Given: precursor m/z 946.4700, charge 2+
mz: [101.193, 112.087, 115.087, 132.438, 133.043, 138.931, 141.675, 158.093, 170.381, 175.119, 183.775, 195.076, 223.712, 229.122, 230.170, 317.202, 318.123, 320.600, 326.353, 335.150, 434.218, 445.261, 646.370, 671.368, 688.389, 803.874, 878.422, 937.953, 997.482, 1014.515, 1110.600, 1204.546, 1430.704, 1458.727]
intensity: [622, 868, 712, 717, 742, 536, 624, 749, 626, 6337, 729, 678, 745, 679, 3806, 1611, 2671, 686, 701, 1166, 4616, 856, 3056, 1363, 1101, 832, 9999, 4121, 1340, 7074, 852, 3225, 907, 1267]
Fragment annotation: {"y1 +R": 175.119, "y2 +C[Carbamidomethyl]": 335.150, "y3 +V": 434.218, "y7": 878.422, "y10 +PND": 1204.546, "b1 +[TMT6plex]-S": 317.202, "b2 +Q": 445.261, "b4 +SR": 688.389, "b7 +PND": 1014.515, "b11": 1458.727, "y1-NH3": 158.093, "y2-NH3": 318.123, "b4-NH3": 671.368, "b7-NH3": 997.482, "parent-NH3++": 937.953, "imm. R-NH3": 112.087, "imm. C(cam)": 133.043, "whole tag": 230.170}
Match: [TMT6plex]-SQSRPNDIMAEVC[Carbamidomethyl]R
How sure: 0.99
Mods: a TMT 6/10/11-plex tag on the N-terminus and carbamidomethylation on C13
Calculated monoisotopic mass: 1890.9243 Da
Precursor mass error: +0.6 ppm
Share of listed intensity explained: 79%
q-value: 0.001
Neutral mass: 1890.925 Da
Order not shown by the fragments: S3-R4, P5-D7, I8-E11

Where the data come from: Sample species: Homo sapiens. Lysate mix (HEK293, K-562, placenta, HepG2) incubated with kinobeads and inhibitor dose series (30 uM start, 5-fold dilution); TMT labelled, no offline fractionation, Orbitrap LC-MS/MS. Proteins were proteolysed with trypsin.